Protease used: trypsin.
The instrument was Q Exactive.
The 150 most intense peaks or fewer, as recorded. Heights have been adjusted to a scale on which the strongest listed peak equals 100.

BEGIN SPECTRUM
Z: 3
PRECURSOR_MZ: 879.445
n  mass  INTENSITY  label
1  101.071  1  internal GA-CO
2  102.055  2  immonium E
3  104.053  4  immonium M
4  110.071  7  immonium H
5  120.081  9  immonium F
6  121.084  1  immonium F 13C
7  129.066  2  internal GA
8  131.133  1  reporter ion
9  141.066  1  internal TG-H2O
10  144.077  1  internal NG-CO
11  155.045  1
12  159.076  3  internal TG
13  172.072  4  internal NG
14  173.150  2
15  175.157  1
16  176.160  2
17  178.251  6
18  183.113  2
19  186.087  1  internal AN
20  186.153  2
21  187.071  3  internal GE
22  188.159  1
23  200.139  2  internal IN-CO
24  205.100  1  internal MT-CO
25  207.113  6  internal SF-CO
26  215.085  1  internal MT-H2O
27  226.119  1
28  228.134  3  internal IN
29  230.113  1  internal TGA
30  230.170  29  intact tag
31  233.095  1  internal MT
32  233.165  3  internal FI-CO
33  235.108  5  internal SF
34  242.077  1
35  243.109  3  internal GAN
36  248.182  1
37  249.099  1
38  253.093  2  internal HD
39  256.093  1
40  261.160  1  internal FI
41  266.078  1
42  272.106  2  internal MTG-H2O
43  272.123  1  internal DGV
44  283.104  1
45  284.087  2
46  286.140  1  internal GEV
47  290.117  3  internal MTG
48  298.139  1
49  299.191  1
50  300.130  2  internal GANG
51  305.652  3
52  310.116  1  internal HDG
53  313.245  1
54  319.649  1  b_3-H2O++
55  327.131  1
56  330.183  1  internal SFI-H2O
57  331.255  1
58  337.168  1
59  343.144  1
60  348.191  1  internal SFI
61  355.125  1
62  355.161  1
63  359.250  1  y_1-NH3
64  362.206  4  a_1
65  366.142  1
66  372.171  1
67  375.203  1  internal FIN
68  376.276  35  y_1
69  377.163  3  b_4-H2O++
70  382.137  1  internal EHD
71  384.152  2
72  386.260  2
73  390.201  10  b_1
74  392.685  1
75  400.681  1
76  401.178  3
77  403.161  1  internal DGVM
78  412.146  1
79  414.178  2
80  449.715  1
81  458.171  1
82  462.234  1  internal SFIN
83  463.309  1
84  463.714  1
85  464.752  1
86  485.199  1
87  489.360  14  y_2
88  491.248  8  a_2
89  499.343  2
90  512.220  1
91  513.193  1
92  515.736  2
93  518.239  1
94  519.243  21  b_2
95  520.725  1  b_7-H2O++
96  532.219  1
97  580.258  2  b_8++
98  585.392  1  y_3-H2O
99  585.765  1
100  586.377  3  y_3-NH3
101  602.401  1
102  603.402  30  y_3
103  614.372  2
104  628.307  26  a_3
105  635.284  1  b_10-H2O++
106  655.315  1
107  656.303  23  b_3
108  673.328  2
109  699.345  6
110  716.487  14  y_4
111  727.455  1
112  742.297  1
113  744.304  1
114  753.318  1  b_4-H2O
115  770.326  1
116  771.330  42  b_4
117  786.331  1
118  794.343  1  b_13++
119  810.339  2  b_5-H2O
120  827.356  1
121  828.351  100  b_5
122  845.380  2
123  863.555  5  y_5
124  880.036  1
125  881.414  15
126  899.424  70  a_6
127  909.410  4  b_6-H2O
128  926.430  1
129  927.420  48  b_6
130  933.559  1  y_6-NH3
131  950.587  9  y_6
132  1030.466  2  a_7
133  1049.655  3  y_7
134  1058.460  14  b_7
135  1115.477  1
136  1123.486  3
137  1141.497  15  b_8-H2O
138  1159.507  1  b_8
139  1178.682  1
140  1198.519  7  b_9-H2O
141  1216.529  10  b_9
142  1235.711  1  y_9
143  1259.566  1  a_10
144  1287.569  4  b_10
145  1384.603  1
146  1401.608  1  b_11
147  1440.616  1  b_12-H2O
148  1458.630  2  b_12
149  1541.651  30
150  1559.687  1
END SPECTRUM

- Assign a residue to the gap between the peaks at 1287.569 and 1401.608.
  That is a gap of 114.039, so it matches asparagine (N) (residue mass 114.043).

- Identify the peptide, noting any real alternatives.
    [+229.1629]-C[+57.0215]EHDGVMTGANGEVSFINIK[+229.1629] - high